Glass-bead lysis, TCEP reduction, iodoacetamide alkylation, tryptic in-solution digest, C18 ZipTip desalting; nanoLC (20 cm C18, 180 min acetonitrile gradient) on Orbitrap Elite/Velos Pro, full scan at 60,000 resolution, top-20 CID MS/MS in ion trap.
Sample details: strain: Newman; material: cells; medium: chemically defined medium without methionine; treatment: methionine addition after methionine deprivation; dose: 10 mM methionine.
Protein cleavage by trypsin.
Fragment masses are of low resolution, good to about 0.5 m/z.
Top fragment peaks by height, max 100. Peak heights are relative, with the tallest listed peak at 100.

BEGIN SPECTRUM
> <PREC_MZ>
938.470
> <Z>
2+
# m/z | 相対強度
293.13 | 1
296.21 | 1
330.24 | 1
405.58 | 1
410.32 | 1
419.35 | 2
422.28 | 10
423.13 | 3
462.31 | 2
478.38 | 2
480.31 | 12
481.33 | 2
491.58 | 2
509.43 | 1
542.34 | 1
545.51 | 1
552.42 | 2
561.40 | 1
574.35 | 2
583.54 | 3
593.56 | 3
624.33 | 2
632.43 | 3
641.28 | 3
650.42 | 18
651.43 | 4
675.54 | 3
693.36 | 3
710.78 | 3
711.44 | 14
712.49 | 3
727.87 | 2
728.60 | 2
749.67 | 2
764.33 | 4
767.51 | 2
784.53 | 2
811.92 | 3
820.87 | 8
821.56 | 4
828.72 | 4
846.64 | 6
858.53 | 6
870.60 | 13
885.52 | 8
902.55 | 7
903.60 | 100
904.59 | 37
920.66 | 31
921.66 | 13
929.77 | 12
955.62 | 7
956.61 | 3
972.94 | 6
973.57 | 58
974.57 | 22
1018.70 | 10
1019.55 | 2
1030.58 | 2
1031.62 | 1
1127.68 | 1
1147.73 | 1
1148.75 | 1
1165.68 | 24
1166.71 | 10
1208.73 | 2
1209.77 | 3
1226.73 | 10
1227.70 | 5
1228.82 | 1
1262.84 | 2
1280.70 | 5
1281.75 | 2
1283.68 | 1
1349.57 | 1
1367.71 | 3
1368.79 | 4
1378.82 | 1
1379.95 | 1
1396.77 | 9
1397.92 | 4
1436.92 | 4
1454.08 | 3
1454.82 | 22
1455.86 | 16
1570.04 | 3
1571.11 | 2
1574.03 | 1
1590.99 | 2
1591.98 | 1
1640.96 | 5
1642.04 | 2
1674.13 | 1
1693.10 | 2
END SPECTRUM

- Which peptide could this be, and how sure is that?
  K[Label:13C(6)15N(2)]VADSSDFDGPVGIGHTR[Label:13C(6)15N(4)]
Estimated confidence: 99%

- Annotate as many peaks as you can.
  {"b4": 422.28, "b4 13C": 423.13, "y4": 480.31, "y11(2+)": 583.54, "y5": 593.56, "y6-H2O": 632.43, "y6": 650.42, "y6 13C": 651.43, "b7-H2O": 693.36, "b7": 711.44, "b7 13C": 712.49, "y7": 749.67, "y16-H2O(2+)": 811.92, "y8": 846.64, "b8": 858.53, "y17(2+)": 870.60, "y9-H2O": 885.52, "y9": 903.60, "y9 13C": 904.59, "prec-H2O(2+)": 929.77, "b9-H2O": 955.62, "b9": 973.57, "b9 13C": 974.57, "y10": 1018.70, "y10 13C": 1019.55, "b10": 1030.58, "b10 13C": 1031.62, "y11": 1165.68, "y11 13C": 1166.71, "b12-H2O": 1208.73, "b12-NH3": 1209.77, "b12": 1226.73, "b12 13C": 1227.70, "y12": 1280.70, "y12 13C": 1281.75, "b13": 1283.68, "y13": 1367.71, "a14": 1368.79, "b14": 1396.77, "b14 13C": 1397.92, "y14": 1454.82, "y14 13C": 1455.86, "y16": 1640.96, "y16 13C": 1642.04}

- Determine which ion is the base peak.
  The ion at m/z 903.60 is y9, corresponding to the last 9 residues (GPVGIGHTR), charge 1+.

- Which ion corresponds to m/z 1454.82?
  The ion observed at m/z 1454.82 is y14. It represents the last 14 residues (SSDFDGPVGIGHTR), charge 1+.